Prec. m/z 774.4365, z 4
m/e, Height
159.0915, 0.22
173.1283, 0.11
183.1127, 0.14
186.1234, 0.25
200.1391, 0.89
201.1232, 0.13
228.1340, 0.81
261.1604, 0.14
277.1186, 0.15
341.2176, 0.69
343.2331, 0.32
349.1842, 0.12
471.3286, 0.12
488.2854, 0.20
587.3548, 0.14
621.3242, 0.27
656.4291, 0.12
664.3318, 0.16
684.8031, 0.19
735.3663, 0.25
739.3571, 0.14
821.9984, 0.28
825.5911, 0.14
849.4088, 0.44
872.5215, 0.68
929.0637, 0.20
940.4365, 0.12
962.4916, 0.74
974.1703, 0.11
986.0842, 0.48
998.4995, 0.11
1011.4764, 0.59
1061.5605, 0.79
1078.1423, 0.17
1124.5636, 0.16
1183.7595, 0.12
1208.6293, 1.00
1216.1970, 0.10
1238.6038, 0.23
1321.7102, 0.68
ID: GKYSEVFEAINITTTEKC[+57.0215]VVKILKPVK
Match confidence: confident
Mods: carbamidomethylation on C18
Chemical formula: C141H236N34O41S
Explained intensity: 34%
Bonds covered: 14 of 26
Protein: Casein kinase II subunit alpha (CkIIalpha, P08181)
Fragment assignments: 343.2331 y3+; 471.3286 y4+; 825.5911 y7+; 1183.7595 y10+; 656.4291 y11++; 821.9984 y14++; 872.5215 y15++; 929.0637 y16++; 986.0842 y17++; 1078.1423 y19++; 1216.1970 y21++; 186.1234 b2+; 349.1842 b3+; 664.3318 b6+; 940.4365 b8+; 1011.4764 b9+; 1124.5636 b10+; 1238.6038 b11+
Probable second peptide in the scan: NILFVINNPDVYK (2+, m/z 774.92): 228.1340 b2+; 341.2176 b3+; 488.2854 b4+; 587.3548 b5+; 621.3242 y5+; 735.3663 y6+; 849.4088 y7+; 962.4916 y8+; 1061.5605 y9+; 1208.6293 y10+; 1321.7102 y11+

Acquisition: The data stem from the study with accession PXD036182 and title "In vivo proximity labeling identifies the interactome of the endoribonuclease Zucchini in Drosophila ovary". Organism of origin: Drosophila melanogaster. The sample: material: ovary; extract: streptavidin-enriched biotinylated peptides. enzyme=trypsin. Precursors were fragmented using HCD; instrument: Orbitrap Eclipse.